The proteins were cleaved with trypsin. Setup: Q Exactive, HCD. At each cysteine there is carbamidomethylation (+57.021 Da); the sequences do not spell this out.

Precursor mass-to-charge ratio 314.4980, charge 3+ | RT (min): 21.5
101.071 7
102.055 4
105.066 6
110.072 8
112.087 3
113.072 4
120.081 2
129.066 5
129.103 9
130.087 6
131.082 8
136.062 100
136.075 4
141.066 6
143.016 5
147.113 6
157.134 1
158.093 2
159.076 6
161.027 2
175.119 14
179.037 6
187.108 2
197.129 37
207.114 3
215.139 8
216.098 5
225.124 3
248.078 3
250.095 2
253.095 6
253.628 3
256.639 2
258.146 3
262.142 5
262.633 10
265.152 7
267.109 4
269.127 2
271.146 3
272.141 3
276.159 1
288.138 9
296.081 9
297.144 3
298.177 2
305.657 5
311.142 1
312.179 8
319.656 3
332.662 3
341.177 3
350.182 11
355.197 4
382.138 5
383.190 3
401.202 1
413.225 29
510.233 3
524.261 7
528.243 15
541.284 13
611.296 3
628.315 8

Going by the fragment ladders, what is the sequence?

The precursor, m/z 314.4980 with charge state 3+, has neutral mass 940.472 Da.

Reading from the C-terminal end, the y series starts at water plus a proton (19.018):
y1 175.119: +156.101 = R
y2 312.179: +137.060 = H
y3 413.225: +101.046 = T
y4 541.284: +128.059 = Q
y5 628.315: +87.031 = S
Intact peptide (MH+) less the final y ion: 313.16 = residues left unassigned

The steps fix {313.16}SQTHR, where a mass stands for residues that they leave open.

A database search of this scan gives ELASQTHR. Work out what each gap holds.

Gap 313.16 -> ELA (313.164)
Total: 940.473 Da calculated, 940.472 Da from the precursor.

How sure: almost certain
Labelled peaks: imm(Q) = 101.07, a1+ = 102.06, imm(H) = 110.07, imm(R-NH3) = 112.09, y1-NH3+ = 158.09, y1+ = 175.12, y3++ = 207.11, a2+ = 215.14, b2-H2O+ = 225.12, y4-H2O++ = 262.14, y4-NH3++ = 262.63, y4++ = 271.15, y5-H2O++ = 305.66, y2+ = 312.18, y6-H2O++ = 341.18, y6++ = 350.18, b4-H2O+ = 383.19, b4+ = 401.20, y3+ = 413.23, y4-NH3+ = 524.26, y4+ = 541.28, y5-NH3+ = 611.30, y5+ = 628.32